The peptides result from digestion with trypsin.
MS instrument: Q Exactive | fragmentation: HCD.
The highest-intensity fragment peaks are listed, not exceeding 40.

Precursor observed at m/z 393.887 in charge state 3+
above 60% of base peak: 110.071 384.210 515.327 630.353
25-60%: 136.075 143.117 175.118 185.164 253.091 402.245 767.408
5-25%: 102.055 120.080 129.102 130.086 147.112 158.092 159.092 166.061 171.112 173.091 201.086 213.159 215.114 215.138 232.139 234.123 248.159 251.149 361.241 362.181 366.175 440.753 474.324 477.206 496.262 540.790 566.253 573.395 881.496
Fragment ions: Imm-E = 102.055 | Imm-H = 110.071 | a2 = 143.117 | y1-NH3 = 158.092 | b2 = 171.112 | AE-CO internal = 173.091 | y1 = 175.118 | AE internal = 201.086 | y2-NH3 = 215.114 | y2 = 232.139 | IH internal = 251.149 | HD internal = 253.091 | IHD internal = 366.175 | y7++ = 384.210 | y4 = 402.245 | y8++ = 440.753 | y9-H2O++ = 496.262 | y5 = 515.327 | y10++ = 540.790 | y6 = 630.353 | y7 = 767.408
Peptide call: VAEIHDLGIGR - firm, 99%
Molecular formula: C51H86N16O16
Backbone bonds with an ion: 9 of 10
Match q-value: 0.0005
Measured neutral mass: 1178.639 Da
Order taken from the database: G8-I9